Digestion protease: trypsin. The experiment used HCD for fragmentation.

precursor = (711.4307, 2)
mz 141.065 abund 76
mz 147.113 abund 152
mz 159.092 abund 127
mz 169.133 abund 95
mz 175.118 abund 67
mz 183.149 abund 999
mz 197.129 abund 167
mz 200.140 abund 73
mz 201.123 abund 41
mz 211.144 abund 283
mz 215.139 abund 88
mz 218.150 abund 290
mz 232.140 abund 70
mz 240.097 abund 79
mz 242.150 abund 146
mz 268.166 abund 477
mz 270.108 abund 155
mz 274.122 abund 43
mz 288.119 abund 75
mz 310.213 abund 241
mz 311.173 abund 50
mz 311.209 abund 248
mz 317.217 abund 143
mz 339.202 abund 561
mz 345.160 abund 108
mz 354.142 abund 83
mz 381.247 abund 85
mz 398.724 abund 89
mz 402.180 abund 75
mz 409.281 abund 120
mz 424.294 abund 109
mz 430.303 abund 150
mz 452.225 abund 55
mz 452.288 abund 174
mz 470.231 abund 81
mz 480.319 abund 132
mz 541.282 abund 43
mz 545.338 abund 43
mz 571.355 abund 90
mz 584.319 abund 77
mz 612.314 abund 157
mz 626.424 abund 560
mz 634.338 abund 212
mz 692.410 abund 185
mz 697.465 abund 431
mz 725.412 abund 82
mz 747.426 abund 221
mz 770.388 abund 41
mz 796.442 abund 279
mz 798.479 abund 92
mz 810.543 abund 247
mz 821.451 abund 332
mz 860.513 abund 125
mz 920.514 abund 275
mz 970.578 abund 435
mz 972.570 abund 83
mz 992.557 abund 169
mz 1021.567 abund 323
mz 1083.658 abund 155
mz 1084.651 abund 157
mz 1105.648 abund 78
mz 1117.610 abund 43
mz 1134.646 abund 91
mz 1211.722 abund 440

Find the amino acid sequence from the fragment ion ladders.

The precursor at m/z 711.4307, charge 2+, has a neutral mass of 1420.847 Da.

The y ladder begins at 19.018 (water plus a proton) and is read from the C-terminus:
y1 147.113: +128.095 = K
y2 218.150: +71.037 = A
y3 317.217: +99.067 = V
y4 430.303: +113.086 = L/I
y6 626.424: +196.121 = a gap that may be P + V (this step gives no order)
y7 697.465: +71.041 = A
y8 810.543: +113.078 = L/I
y9 970.578: +160.035 = C(+57.02)
y10 1083.658: +113.080 = L/I
y? 1211.722: +128.064 = a gap that may be Q, or A + G (this step gives no order)
The gap from the last y ion to the whole peptide (MH+) is 210.13, which corresponds to a gap that may be L/I + P (this step gives no order)

Starting from a proton (1.007), the b series reads from the N-terminus:
b2 211.144: +210.137 = a gap that may be L/I + P (this step gives no order)
b3 268.166: +57.022 = G
b4 339.202: +71.036 = A
b5 452.288: +113.086 = L/I
b6 612.314: +160.026 = C(+57.02)
b7 725.412: +113.098 = L/I
b8 796.442: +71.030 = A
b10 992.557: +196.115 = a gap that may be P + V (this step gives no order)
b11 1105.648: +113.091 = L/I
The last b ion falls 298.20 short of MH+ minus water, which corresponds to a gap, not read here

Reading, N- to C-terminus: [210.137 Da]GALC[Carbamidomethyl]LA[196.115 Da]LVAK (unresolved stretches are given as masses). Mass does not tell L from I, so L stands for either.

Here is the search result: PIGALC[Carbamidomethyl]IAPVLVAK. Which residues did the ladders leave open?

210.137 Da is PI, whose residues add up to 210.137.
196.115 Da is PV, whose residues add up to 196.121.
Its calculated mass is 1420.848 Da, and the precursor gives 1420.847.

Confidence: confident
Assigned peaks: 147.113 y1; 169.133 int(PV-CO); 183.149 a2; 197.129 int(PV); 200.140 y2-H2O; 201.123 y2-NH3; 211.144 b2; 218.150 y2; 242.150 int(IGA); 268.166 b3; 274.122 int(LC[Carbamidomethyl]); 310.213 int(PVL); 311.209 a4; 317.217 y3; 339.202 b4; 345.160 int(ALC[Carbamidomethyl]); 381.247 int(IAPV); 402.180 int(GALC[Carbamidomethyl]); 409.281 int(PVLV); 424.294 a5; 430.303 y4; 452.288 b5; 480.319 int(PVLVA); 584.319 a6; 612.314 b6; 626.424 y6; 697.465 y7; 725.412 b7; 796.442 b8; 810.543 y8; 970.578 y9; 992.557 b10; 1083.658 y10; 1105.648 b11; 1211.722 y12